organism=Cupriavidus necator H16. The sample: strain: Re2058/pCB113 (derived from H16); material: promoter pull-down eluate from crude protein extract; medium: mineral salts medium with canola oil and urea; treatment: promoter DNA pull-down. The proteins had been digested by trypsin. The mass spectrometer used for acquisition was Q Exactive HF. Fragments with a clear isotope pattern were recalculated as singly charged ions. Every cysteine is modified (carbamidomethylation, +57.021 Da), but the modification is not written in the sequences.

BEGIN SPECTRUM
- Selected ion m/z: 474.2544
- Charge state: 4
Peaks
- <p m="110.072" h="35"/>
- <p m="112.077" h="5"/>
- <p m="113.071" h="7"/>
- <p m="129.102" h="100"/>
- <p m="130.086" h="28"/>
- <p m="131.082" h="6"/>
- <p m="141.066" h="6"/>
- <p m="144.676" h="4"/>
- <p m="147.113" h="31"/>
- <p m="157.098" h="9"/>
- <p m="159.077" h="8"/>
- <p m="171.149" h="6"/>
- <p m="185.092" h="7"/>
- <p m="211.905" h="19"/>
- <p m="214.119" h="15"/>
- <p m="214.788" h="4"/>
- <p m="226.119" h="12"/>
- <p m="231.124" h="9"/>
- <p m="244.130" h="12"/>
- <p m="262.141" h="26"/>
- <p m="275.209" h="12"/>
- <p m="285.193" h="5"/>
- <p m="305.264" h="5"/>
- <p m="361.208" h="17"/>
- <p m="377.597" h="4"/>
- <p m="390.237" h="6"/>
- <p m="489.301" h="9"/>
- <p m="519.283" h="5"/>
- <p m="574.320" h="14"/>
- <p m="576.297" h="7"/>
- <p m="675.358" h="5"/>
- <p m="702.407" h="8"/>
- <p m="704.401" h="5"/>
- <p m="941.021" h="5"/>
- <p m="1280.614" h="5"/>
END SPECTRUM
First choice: KHARPNPM(+15.99)LGTTGGVVDK (prob. 0.90)
Formula: C80H136N26O25S
Theoretical neutral mass: 1892.9891 Da
Precursor error: -0.3 ppm
Cleavages seen: 6 of 17
Protein match: Large ribosomal subunit protein uL24 (rplX, Q0K630)
Protein positions: 42-59
Protein's organism: Cupriavidus necator
Neutral mass: 1892.988 Da
Interpreted peaks:
110.072: imm. H
113.071: b3^3
129.102: y1-18
130.086: y1-17
147.113: y1
214.119: int GGV
244.130: y2-18
262.141: y2
361.208: y3
574.320: y6
704.401: b6